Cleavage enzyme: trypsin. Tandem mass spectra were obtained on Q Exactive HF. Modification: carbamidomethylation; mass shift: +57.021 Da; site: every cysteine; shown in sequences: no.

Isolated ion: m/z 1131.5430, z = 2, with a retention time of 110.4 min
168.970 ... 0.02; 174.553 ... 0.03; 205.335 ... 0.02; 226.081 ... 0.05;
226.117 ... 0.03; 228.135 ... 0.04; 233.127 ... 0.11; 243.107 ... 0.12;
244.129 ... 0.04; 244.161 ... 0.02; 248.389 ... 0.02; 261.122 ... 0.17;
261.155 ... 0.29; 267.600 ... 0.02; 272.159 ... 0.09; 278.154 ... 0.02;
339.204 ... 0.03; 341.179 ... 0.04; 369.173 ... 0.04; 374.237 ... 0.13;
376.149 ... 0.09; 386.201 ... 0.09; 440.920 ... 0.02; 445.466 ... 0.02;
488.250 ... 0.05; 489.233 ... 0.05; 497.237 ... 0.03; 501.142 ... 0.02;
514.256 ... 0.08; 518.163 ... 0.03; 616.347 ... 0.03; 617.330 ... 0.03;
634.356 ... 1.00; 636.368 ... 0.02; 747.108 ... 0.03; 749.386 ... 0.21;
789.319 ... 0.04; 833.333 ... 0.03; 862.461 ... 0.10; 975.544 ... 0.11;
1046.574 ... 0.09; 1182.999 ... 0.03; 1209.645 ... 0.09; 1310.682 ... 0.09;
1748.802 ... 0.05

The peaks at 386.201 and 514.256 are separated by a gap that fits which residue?
For a gap of 128.055, the match is glutamine (Q), with residue mass 128.059.

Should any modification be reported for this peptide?
No reportable modification.

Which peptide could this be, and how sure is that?
TGINQCDYTYALLDPYLNK
Match confidence: confident, 99%

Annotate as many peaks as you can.
634.356 y5
261.155 y2
749.386 y6
261.122 internal PY
374.237 y3
243.107 internal NQ
975.544 y8
233.127 internal PY-CO
862.461 y7
272.159 b3
1046.574 y9
386.201 b4
1310.682 y11
1209.645 y10
376.149 internal DPY
514.256 b5
489.233 internal LDPY
1748.802 y14
488.250 internal PYLN
244.129 y2-NH3
228.135 internal IN
789.319 b7
369.173 b4-NH3
617.330 y5-NH3
518.163 internal NQCD
497.237 b5-NH3
244.161 a3

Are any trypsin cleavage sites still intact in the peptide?
Missed sites: 0.

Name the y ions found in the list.
y2, y3, y5, y6, y7, y8, y9, y10, y11 and y14.

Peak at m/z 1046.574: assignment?
Ion: y9. m/z: 1046.574. Corresponds to the last 9 residues (ALLDPYLNK), charge 1+.

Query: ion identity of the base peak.
Ion y5 is the peak at m/z 634.356: the last 5 residues (PYLNK), charge 1+.